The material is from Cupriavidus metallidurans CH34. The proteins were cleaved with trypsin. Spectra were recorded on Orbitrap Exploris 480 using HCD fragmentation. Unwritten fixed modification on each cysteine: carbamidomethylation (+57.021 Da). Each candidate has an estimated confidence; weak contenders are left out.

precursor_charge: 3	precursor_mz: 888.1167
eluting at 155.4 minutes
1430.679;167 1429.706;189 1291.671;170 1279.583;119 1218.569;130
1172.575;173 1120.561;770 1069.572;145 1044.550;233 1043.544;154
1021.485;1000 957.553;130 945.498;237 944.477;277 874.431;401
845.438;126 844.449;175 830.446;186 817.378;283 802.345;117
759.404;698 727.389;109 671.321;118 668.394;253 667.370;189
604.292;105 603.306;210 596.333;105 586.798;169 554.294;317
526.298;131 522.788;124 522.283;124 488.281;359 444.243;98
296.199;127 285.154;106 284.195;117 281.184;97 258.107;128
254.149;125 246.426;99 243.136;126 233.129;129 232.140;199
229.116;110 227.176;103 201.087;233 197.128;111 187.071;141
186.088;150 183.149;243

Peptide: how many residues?
27 residues long.

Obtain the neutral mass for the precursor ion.
The value is 2661.328 Da, the product of (m/z − 1.00728) and 3.

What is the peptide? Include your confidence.
APGASAVIYGGVEAEGIVFDGVDEALR
Assignment confidence: 98%

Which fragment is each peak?
- 1021.485: y9
- 1120.561: y10
- 759.404: y7
- 874.431: y8
- 488.281: y4
- 554.294: b7
- 944.477: b11
- 201.087: internal-EA
- 603.306: y5
- 667.370: b8
- 1429.706: b16
- 830.446: b9
- 1172.575: b13
- 1043.544: b12
- 187.071: internal-EG
- 526.298: a7
- 258.107: internal-AEG
- 284.195: internal-AVI
- 229.116: internal-VE